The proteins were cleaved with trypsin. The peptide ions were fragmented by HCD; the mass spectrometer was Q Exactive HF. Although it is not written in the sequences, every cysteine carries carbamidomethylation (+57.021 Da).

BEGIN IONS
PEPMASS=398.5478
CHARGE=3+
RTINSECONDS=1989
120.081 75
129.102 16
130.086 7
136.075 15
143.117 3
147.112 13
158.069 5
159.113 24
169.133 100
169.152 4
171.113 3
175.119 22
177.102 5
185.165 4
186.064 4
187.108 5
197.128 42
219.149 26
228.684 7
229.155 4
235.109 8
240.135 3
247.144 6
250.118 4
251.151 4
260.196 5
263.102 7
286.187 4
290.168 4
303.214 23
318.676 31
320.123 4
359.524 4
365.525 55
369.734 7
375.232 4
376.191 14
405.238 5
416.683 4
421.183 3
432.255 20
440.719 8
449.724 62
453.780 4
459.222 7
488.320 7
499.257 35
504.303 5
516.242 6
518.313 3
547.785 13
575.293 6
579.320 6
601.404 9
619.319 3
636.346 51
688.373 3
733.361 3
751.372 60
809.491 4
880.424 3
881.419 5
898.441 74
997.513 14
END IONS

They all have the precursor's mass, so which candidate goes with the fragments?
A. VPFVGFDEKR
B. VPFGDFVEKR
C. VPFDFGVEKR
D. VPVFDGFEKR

D, sequence VPVFDGFEKR. b and y ions matched to peaks: 9 for A, 8 for B, 8 for C and 15 for D.

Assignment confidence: 99%
Fragment annotation: imm F 120.081; a2 169.133; y1 175.119; b2 197.128; internal-VF-CO 219.149; internal-FD-CO 235.109; internal-VF 247.144; internal-FD 263.102; y2-NH3 286.187; y4^2+ 290.168; y2 303.214; y5^2+ 318.676; internal-FDG 320.123; y9^3+ 365.525; y6^2+ 376.191; y3 432.255; y7-H2O^2+ 440.719; y7^2+ 449.724; internal-PVFD 459.222; y8^2+ 499.257; internal-PVFDG 516.242; y9^2+ 547.785; y4 579.320; y5-NH3 619.319; y5 636.346; y6-H2O 733.361; y6 751.372; y7-H2O 880.424; y7-NH3 881.419; y7 898.441; y8 997.513